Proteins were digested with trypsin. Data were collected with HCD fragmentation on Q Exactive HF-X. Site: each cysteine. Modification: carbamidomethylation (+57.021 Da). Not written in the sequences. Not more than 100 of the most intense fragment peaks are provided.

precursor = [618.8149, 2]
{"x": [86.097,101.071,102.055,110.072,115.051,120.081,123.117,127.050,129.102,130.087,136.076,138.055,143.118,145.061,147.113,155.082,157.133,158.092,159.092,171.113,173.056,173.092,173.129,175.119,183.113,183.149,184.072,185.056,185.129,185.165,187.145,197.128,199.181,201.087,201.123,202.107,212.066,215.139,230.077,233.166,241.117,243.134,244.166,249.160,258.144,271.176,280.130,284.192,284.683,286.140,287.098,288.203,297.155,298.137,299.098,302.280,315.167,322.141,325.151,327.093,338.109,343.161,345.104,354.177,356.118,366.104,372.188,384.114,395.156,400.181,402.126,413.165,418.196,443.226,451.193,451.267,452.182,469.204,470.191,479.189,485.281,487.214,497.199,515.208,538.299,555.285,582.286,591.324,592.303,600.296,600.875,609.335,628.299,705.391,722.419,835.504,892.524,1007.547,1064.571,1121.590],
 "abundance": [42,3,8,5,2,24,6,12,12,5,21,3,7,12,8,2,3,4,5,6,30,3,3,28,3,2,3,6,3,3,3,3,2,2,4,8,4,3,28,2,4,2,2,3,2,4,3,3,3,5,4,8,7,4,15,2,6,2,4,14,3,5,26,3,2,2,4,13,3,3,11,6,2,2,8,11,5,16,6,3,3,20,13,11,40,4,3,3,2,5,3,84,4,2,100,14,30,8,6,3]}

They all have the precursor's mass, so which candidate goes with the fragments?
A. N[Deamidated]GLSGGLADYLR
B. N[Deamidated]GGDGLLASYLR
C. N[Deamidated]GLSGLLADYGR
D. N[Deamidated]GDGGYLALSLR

It's B: N[Deamidated]GGDGLLASYLR. Matches (b and y ions) = 9 for A, 17 for B, 5 for C and 9 for D.

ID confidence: secure
Peak annotations: 86.097 imm(L/I); 115.051 GG internal; 136.076 imm(Y); 143.118 GL-CO internal; 145.061 a2; 157.133 LA-CO internal; 158.092 y1-NH3; 171.113 GL internal; 173.056 b2; 175.119 y1; 185.129 LA internal; 212.066 b3-H2O; 230.077 b3; 271.176 y2-NH3; 286.140 DGL internal; 287.098 GGDG internal; 288.203 y2; 322.141 ASY internal; 327.093 b4-H2O; 343.161 GDGL internal; 345.104 b4; 384.114 b5-H2O; 402.126 b5; 451.267 y3; 487.214 a6; 497.199 b6-H2O; 515.208 b6; 538.299 y4; 591.324 y5-H2O; 592.303 y5-NH3; 600.296 a7; 609.335 y5; 628.299 b7; 705.391 y6-NH3; 722.419 y6; 835.504 y7; 892.524 y8; 1007.547 y9; 1064.571 y10; 1121.590 y11